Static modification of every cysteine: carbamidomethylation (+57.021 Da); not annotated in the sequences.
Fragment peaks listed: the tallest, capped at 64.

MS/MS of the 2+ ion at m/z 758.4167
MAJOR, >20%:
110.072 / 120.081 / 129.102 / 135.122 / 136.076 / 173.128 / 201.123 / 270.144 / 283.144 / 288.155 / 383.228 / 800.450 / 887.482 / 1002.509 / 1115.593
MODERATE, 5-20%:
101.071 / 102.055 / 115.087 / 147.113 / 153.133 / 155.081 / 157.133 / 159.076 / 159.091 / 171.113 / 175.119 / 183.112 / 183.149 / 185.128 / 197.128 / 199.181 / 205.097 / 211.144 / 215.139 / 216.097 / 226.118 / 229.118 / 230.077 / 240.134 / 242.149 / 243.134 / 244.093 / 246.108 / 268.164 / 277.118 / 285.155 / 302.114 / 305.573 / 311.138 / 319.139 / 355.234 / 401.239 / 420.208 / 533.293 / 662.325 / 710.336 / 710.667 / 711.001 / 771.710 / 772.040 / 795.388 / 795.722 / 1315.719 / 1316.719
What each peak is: 147.113 (y1 +K); 420.208 (y4 +SGE); 533.293 (y5 +L); 800.450 (y8 +PGI); 887.482 (y9 +S); 1002.509 (y10 +D); 1115.593 (y11 +I); 1315.719 (y13 +SI); 201.123 (b2 +SI); 288.155 (b3 +S); 401.239 (b4 +I); 129.102 (y1-H2O); 183.112 (b2-H2O); 270.144 (b3-H2O); 383.228 (b4-H2O); 173.128 (a2); 155.081 (internal-PG); 171.113 (internal-GI); 229.118 (internal-ID); 268.164 (internal-PGI); 102.055 (imm E); 1316.719 (y13 iso1)
Call: SISIIDSPGILSGEK
Reliability: 0.99
Modifications: none
Formula: C66H114N16O24
Precursor error: -0.2 ppm
Matched intensity: 51%
Bond coverage: 9 of 14
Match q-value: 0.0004
Observed mass: 1514.819 Da
Order not shown by the fragments: S1-I2, P8-I10, S12-E14

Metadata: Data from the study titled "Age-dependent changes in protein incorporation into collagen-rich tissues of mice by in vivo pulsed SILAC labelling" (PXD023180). Species of origin: Mus musculus. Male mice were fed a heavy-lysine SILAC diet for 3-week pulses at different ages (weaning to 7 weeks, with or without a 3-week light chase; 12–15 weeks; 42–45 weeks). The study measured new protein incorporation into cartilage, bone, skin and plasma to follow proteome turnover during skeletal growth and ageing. The sample: treatment: pulsed SILAC heavy lysine diet. Enzymatic digestion was performed using trypsin. Tandem mass spectra were obtained by HCD.